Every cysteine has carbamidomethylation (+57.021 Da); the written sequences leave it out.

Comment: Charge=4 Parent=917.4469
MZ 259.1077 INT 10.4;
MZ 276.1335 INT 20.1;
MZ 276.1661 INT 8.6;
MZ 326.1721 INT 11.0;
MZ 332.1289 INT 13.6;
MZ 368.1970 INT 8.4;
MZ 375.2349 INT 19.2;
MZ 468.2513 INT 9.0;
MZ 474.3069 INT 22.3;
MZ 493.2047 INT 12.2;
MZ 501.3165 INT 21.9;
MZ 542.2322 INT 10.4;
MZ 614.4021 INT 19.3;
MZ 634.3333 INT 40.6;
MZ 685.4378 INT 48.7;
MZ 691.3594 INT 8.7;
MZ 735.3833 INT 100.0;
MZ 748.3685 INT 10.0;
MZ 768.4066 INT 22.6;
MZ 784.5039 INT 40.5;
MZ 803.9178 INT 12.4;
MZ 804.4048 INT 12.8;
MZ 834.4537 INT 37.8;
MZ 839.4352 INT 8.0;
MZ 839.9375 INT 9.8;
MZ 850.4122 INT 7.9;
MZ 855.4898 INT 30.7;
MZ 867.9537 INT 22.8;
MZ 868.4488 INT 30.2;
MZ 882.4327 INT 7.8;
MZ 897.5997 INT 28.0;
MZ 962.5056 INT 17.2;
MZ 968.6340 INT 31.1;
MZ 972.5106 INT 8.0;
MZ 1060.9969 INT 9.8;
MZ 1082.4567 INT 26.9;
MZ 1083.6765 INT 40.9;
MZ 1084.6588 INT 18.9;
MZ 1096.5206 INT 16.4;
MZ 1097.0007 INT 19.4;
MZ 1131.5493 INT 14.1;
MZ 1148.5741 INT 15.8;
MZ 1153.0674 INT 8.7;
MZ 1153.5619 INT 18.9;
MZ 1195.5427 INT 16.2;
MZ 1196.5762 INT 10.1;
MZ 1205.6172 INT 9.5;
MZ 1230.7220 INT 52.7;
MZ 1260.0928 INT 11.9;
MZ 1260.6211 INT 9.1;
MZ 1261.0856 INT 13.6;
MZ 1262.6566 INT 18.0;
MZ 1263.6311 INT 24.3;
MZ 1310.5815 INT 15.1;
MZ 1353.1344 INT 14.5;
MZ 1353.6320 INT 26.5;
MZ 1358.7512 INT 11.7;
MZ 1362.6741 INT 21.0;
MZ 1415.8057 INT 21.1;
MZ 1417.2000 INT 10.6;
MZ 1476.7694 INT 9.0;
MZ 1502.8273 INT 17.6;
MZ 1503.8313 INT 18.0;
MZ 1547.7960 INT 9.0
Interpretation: FQEQDRYDIN[Deamidated]NEGLLFHAIVDGEQVTCVVTR
Confidence in the match: more likely than not, 80%
Runners-up: FQEQDRYDINN[Deamidated]EGLLFHAIVDGEQVTCVVTR [less likely, 20%]
The doubt is over which residue is modified.
Protein match: DUF1488 domain-containing protein (Rmet_1187, Q1LP53); Organism: Cupriavidus metallidurans
Matched peaks (top candidate):
259.11 → b2-NH3
276.13 → b2
276.17 → y2
368.20 → y6(2+)
375.23 → y3
474.31 → y4
634.33 → y5
735.38 → y6
834.45 → y7
962.51 → y8
972.51 → y17(2+)
1061.00 → b17(2+)
1082.46 → b8
1096.52 → b18(2+)
1131.55 → y10-NH3
1148.57 → y10
1153.07 → b19(2+)
1153.56 → b19(2+)+i
1195.54 → b9
1260.09 → b21(2+)
1310.58 → b10
1353.13 → b23(2+)
1353.63 → b23(2+)+i
1362.67 → y12

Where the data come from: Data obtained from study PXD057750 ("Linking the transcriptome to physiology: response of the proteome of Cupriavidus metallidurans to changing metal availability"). The sample analysed here came from Cupriavidus metallidurans CH34. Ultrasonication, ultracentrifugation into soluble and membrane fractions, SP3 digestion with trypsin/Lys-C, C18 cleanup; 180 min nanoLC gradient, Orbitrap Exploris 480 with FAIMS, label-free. Experimental condition: medium: Tris-buffered mineral salt medium with sodium gluconate. Digest: trypsin. MS/MS on Orbitrap Exploris 480, fragmentation by HCD.